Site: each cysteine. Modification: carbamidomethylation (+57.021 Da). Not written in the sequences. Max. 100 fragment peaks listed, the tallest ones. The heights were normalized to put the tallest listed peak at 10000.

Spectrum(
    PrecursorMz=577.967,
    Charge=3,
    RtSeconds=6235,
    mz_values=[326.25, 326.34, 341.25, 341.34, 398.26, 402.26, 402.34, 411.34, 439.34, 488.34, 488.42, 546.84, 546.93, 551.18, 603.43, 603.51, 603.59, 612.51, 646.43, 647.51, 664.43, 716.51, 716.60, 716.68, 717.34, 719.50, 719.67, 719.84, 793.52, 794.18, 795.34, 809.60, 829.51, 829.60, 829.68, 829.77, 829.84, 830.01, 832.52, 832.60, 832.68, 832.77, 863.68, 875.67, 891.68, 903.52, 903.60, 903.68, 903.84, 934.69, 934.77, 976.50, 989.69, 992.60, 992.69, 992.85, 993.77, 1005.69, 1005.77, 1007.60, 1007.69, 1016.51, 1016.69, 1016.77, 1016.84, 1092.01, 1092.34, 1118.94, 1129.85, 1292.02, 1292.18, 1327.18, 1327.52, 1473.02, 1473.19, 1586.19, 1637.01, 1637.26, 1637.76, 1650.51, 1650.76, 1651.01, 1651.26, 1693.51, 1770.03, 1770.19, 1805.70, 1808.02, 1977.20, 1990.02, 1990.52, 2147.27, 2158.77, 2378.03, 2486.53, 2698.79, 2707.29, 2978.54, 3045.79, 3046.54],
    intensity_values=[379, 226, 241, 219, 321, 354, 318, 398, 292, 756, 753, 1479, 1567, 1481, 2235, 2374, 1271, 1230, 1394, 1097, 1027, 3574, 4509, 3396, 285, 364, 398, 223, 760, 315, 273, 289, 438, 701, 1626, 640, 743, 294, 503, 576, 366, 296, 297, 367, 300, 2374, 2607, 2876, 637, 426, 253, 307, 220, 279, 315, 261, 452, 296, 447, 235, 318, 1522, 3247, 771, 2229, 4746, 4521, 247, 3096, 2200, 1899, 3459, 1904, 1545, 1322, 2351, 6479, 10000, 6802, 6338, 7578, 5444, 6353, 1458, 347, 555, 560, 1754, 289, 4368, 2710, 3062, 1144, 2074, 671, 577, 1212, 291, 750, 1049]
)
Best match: ICDQISDAILDEVLK, 90%
PTMs: only the fixed ones
Formula: C74H126N18O27S
Monoisotopic mass: 1730.8761 Da
Share of listed intensity explained: 16%
Backbone bonds with an ion: 7 of 14
From protein: S-adenosylmethionine synthase (metK, Q6MTB6)
Precursor neutral mass: 1730.879 Da
Order taken from the database: I1-D7, E12-V13
Interpreted peaks: y3-H2O at 341.34, y4 at 488.34, y5 at 603.51, b5-H2O at 612.51, y6 at 716.60, b14++ at 793.52, y7 at 829.68, b7 at 832.60, b8 at 903.68, b9 at 1016.69, b10 at 1129.85, b13 at 1473.02, b14 at 1586.19

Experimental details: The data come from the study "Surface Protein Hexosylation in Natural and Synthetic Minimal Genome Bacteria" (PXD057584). Species in the dataset: Mycoplasmoides genitalium G37 and Mycoplasma mycoides subsp. capri str. GM12. The study tests whether the surface protein hexosylation system, which uses hexoses cleaved from exogenous oligosaccharides, is conserved in minimal-genome mycoplasmas, including the synthetic minimal bacterium JCVI-Syn3A. Membrane-enriched proteins were digested and analysed by LC-MS/MS to find hexosylated peptides and sites. Experimental condition: strain: JCVI-Syn3A; material: membrane-enriched cell fraction; genotype: synthetic minimal genome; medium: SP4 medium with 3 mg/mL maltose; time: stationary phase; extract: trypsin/Lys-C digest, C18 cleanup. Digestion was done with trypsin. Instrument for these spectra: LTQ Orbitrap Velos Pro. Fragment m/z values are accurate only to about 0.5.